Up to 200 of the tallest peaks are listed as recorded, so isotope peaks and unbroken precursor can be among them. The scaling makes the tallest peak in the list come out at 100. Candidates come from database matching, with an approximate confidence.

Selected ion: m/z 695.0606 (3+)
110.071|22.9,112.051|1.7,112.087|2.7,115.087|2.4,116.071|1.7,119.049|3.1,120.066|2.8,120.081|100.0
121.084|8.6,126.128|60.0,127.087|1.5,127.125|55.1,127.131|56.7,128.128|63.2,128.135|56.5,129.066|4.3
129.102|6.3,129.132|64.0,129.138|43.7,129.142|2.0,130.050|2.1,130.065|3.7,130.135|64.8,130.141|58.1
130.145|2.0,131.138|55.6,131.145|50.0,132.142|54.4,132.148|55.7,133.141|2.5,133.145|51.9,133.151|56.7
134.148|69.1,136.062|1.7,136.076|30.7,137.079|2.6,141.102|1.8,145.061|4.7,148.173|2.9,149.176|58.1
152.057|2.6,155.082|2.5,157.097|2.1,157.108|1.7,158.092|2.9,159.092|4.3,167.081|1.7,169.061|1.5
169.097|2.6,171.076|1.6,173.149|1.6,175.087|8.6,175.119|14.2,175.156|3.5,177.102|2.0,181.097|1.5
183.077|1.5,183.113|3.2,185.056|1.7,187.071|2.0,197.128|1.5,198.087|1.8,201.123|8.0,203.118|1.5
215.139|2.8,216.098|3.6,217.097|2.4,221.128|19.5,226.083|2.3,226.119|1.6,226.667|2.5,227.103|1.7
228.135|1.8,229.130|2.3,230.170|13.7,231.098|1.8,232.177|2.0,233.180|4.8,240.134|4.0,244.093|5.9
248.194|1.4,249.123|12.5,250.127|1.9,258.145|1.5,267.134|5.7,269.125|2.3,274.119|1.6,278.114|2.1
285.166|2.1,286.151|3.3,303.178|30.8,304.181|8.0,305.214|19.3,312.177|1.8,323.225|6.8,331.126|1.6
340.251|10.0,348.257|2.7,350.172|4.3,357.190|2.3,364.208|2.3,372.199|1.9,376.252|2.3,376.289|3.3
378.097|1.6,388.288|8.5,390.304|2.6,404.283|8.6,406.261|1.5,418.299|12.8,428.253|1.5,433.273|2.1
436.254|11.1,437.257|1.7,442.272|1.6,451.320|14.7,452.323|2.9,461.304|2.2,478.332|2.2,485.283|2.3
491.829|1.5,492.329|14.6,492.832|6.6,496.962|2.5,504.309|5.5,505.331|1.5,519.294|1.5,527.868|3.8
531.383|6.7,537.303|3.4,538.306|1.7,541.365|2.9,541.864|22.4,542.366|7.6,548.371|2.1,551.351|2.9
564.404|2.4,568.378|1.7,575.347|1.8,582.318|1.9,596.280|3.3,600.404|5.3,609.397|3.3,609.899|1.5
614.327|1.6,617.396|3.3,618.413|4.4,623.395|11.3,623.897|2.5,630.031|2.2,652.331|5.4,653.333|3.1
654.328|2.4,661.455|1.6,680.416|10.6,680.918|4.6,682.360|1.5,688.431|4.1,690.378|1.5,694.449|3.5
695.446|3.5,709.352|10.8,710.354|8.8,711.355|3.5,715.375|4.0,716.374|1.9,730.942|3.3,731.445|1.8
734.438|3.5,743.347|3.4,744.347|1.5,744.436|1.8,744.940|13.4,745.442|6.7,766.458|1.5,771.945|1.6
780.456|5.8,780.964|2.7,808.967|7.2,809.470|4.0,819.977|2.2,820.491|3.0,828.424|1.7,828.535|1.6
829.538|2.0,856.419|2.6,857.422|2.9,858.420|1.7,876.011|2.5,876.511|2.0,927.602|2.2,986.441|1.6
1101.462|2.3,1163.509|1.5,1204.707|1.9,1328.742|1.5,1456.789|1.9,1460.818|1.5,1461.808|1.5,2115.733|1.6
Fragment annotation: 120.07 y1, 120.08 immonium F, 121.08 immonium F M+1, 126.13 tag reporter, 127.13 tag reporter, 127.13 tag reporter, 128.13 tag reporter, 128.14 tag reporter, 129.13 tag reporter, 129.14 tag reporter, 129.14 tag reporter, 130.14 tag reporter, 130.14 tag reporter, 130.15 tag reporter, 131.14 tag reporter, 131.15 tag reporter, 132.14 tag reporter, 132.15 tag reporter, 133.14 tag reporter, 133.15 tag reporter, 133.15 tag reporter, 134.15 tag reporter, 136.08 immonium Y, 137.08 immonium Y M+1, 228.14 int. AGV, 240.13 int. GVT-H2O, 249.12 y2-H2O, 250.13 y2-H2O M+1, 258.15 int. GVT, 267.13 y2, 305.21 intact tag, 350.17 y3-H2O, 376.29 a1, 404.28 b1, 492.33 b3++, 492.83 b3++ M+1, 541.86 b4++, 542.37 b4++ M+1, 551.35 b2, 623.40 b5++, 623.90 b5++ M+1, 680.42 b6++, 680.92 b6++ M+1, 744.94 b7++, 745.44 b7++ M+1, 771.95 b8-NH3++, 780.46 b8++, 780.96 b8++ M+1, 808.97 b9++, 809.47 b9++ M+1
Suggested sequence: (tmtpro)-VFK(tmtpro)VYNEAGVTFT
Certainty: 99%
Formula: C86[13C]14H153N17[15N]4O26
Monoisotopic mass: 2082.1647 Da
Intensity explained: 68%
Source protein: Glutamate dehydrogenase 1, mitochondrial (GLUD1, P00367)
Observed mass: 2082.160 Da
Stretches of unproven order: V10-T11

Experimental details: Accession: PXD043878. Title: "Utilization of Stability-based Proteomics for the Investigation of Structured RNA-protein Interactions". Sample species: Homo sapiens. The sample: strain: LNCaP; material: nuclear lysate. Protease for the digest: trypsin. Instrument and fragmentation method: Orbitrap Exploris 480, HCD.